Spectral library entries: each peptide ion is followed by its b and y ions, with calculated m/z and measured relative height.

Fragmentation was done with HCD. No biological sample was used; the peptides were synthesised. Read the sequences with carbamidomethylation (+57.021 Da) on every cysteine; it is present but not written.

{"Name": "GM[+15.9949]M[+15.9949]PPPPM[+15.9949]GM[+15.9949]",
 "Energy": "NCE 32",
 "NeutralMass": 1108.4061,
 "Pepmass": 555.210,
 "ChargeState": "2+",
 "mz": [223.075, 205.064, 564.216, 758.321, 166.053, 352.100, 467.163, 661.268, 546.205, 449.152, 643.258, 370.110],
 "intensity": [100, 85, 80, 80, 78, 64, 58, 50, 30, 28, 22, 13],
 "annotation": ["y2", "b2", "y5", "y7", "y1", "b3", "y4", "y6", "b5", "b4", "b6", "y3"]}

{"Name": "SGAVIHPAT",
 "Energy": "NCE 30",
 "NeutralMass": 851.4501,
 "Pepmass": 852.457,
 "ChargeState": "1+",
 "mz": [565.309, 315.166, 425.214, 428.250, 288.155, 216.098, 733.399, 538.298, 662.362],
 "intensity": [100, 54, 28, 28, 23, 12, 10, 6, 5],
 "annotation": ["b6", "b4", "y4", "b5", "y3", "b3", "b8", "y5", "b7"]}

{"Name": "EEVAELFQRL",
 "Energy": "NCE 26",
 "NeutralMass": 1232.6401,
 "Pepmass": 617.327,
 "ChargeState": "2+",
 "mz": [876.494, 563.330, 676.414, 805.457, 259.092, 975.562, 416.262, 358.161, 288.203, 558.241, 429.198, 488.285, 551.780, 671.325, 438.751, 132.102, 403.232, 818.393, 338.711, 1104.605],
 "intensity": [100, 86, 85, 75, 56, 47, 28, 22, 17, 10, 8, 7, 6, 6, 4, 2, 2, 2, 1, 1],
 "annotation": ["y7", "y4", "y5", "y6", "b2", "y8", "y3", "b3", "y2", "b5", "b4", "y8++", "b9++", "b6", "y7++", "y1", "y6++", "b7", "y5++", "y9"]}

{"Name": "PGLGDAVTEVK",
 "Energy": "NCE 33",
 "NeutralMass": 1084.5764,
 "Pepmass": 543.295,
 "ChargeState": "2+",
 "mz": [155.081, 988.531, 818.425, 246.181, 147.113, 931.509, 646.377, 476.271, 440.214, 268.166, 840.410, 761.404, 610.320, 325.187, 575.340, 375.224, 511.251, 711.367, 939.478, 466.258],
 "intensity": [100, 75, 67, 41, 36, 34, 31, 29, 28, 26, 20, 16, 13, 11, 11, 10, 7, 4, 4, 1],
 "annotation": ["b2", "y10", "y8", "y2", "y1", "y9", "y6", "y4", "b5", "b3", "b9", "y7", "b7", "b4", "y5", "y3", "b6", "b8", "b10", "y9++"]}

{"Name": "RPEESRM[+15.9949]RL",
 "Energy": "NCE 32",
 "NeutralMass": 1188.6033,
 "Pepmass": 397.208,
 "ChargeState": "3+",
 "mz": [512.246, 383.204, 254.161, 339.689, 378.193, 468.732, 517.258, 288.203, 599.278, 435.238],
 "intensity": [100, 54, 46, 18, 14, 14, 14, 11, 11, 7],
 "annotation": ["b4", "b3", "b2", "y5++", "b6++", "y7++", "y8++", "y2", "b5", "y3"]}

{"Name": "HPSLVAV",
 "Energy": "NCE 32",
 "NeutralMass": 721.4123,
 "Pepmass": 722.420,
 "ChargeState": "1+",
 "mz": [235.119, 534.303, 435.235, 585.361, 605.341, 322.151, 488.308, 189.123, 288.192],
 "intensity": [100, 10, 7, 7, 7, 4, 4, 2, 2],
 "annotation": ["b2", "b5", "b4", "y6", "b6", "b3", "y5", "y2", "y3"]}

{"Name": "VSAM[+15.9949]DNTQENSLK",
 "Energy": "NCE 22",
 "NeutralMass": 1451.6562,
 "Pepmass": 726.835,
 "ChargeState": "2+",
 "mz": [633.785, 677.301, 598.267, 1048.491, 405.180, 147.113, 461.272, 590.314, 819.421, 933.464, 347.229, 520.207, 1195.526, 187.108, 260.197, 735.298, 1266.563],
 "intensity": [100, 50, 38, 38, 25, 19, 19, 19, 19, 19, 12, 12, 12, 6, 6, 6, 6],
 "annotation": ["y11++", "y12++", "y10++", "y9", "b4", "y1", "y4", "y5", "y7", "y8", "y3", "b5", "y10", "b2", "y2", "b7", "y11"]}

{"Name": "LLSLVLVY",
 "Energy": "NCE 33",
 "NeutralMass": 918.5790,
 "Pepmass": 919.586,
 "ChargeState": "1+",
 "mz": [526.360, 314.207, 427.292, 227.175, 639.444, 281.150, 182.081, 738.512],
 "intensity": [100, 72, 49, 46, 22, 15, 6, 3],
 "annotation": ["b5", "b3", "b4", "b2", "b6", "y2", "y1", "b7"]}

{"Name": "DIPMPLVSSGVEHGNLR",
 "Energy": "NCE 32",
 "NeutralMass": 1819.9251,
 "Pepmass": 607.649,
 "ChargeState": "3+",
 "mz": [682.868, 577.799, 1055.523, 528.265, 634.341, 1154.591, 596.326, 796.914, 968.491, 725.369, 881.459, 459.267, 748.388, 326.171, 229.118, 1364.728, 175.119, 298.667, 441.233, 824.437, 1267.675, 288.203, 363.188, 667.348],
 "intensity": [100, 29, 23, 14, 12, 10, 9, 9, 9, 8, 8, 7, 7, 5, 4, 4, 3, 3, 3, 2, 2, 1, 1, 1],
 "annotation": ["y13++", "y11++", "y10", "y10++", "y12++", "y11", "y5", "y15++", "y9", "y6", "y8", "y4", "y14++", "b3", "b2", "y13", "y1", "y5++", "y8++", "y7", "y12", "y2", "y6++", "b6"]}

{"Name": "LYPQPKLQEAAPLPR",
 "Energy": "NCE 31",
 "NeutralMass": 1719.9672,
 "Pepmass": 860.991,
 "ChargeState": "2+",
 "mz": [722.917, 610.362, 1219.716, 804.449, 994.568, 881.484, 1444.827, 624.383, 277.155, 482.309, 753.425, 553.346, 1122.663, 1347.774, 272.172, 561.835, 502.266, 674.391, 175.119, 374.207],
 "intensity": [100, 66, 61, 14, 14, 13, 13, 9, 7, 7, 7, 5, 4, 4, 3, 3, 2, 2, 1, 1],
 "annotation": ["y13++", "y11++", "y11", "y14++", "y9", "y8", "y13", "y6", "b2", "y4", "y7", "y5", "y10", "y12", "y2", "y10++", "b4", "y12++", "y1", "b3"]}